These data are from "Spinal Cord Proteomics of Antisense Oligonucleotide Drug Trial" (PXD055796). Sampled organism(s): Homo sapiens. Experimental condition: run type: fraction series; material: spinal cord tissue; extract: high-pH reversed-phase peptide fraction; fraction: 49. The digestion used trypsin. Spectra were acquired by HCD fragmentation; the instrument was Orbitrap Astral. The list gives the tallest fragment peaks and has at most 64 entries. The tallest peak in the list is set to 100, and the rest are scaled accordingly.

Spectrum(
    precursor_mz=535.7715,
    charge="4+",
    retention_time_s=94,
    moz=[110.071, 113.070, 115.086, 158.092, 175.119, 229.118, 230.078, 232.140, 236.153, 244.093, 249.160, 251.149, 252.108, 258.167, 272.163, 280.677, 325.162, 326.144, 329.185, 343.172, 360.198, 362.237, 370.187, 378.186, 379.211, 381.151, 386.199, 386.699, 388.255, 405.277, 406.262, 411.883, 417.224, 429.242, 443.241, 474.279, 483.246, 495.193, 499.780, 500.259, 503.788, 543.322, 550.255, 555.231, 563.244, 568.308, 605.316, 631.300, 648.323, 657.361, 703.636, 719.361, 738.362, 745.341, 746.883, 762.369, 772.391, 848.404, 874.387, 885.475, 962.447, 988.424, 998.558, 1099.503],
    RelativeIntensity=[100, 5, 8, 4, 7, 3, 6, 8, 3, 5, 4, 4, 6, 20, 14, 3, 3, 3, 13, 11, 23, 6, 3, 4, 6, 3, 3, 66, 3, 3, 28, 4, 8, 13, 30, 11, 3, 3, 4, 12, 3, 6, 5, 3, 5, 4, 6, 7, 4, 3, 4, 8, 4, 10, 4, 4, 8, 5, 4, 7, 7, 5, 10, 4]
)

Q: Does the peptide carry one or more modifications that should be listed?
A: Modified: yes (a TMTpro tag on the N-terminus and citrullination on R12).

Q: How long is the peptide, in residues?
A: Length: 15 residues.

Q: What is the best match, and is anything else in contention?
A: [TMTpro]-THNDIIHNENMR[Deamidated]QGR, 90%

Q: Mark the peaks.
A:
175.119,y1
232.140,y2
360.198,y3
648.323,y5
762.369,y6
406.262,b1
543.322,b2
272.163,b2 2+
657.361,b3
329.185,b3 2+
772.391,b4
386.699,b4 2+
885.475,b5
443.241,b5 2+
998.558,b6
499.780,b6 2+
568.308,b7 2+
379.211,b7 3+
417.224,b8 3+
746.883,b10 2+
158.092,y1-NH3
343.172,y3-NH3
500.259,y4-NH3
631.300,y5-NH3
745.341,y6-NH3
874.387,y7-NH3
988.424,y8-NH3
563.244,y9-NH3 2+
378.186,b4-NH3 2+
738.362,b10-NH3 2+
229.118,internal DI
230.078,internal ND
244.093,internal NE
251.149,internal IH
252.108,internal HN
381.151,internal HNE
495.193,internal HNEN
110.071,Imm-H

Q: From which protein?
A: Ezrin (EZR, P15311), residues 548 to 562.